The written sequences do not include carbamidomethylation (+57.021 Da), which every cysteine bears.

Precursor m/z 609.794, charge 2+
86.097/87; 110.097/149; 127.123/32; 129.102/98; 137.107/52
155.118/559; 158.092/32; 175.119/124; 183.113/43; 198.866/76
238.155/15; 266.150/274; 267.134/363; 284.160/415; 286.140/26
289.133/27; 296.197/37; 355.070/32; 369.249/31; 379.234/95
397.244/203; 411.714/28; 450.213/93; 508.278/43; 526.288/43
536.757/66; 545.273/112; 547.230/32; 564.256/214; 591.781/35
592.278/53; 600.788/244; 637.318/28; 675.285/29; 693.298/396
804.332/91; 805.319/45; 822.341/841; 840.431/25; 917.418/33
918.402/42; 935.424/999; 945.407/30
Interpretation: (+26.02)-EKIEENGSMR, medium, 75%
Observed mass: 1217.573 Da
Ions assigned: Imm-L/I = 86.097; y1-17 = 158.092; y1 = 175.119; b2-18 = 266.150; b2-17 = 267.134; b2 = 284.160; y2-17 = 289.133; a3 = 369.249; b3-18 = 379.234; b3 = 397.244; y4 = 450.213; b4-18 = 508.278; b4 = 526.288; y5-17 = 547.230; y5 = 564.256; prec-18(2+) = 600.788; b5-18 = 637.318; y6-18 = 675.285; y6 = 693.298; y7-18 = 804.332; y7-17 = 805.319; y7 = 822.341; y8-18 = 917.418; y8-17 = 918.402; y8 = 935.424

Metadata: Biological source: Rattus norvegicus. Recorded for this sample: method: nanoLC-MS/MS, data-dependent acquisition, label-free. Digestion was done with trypsin.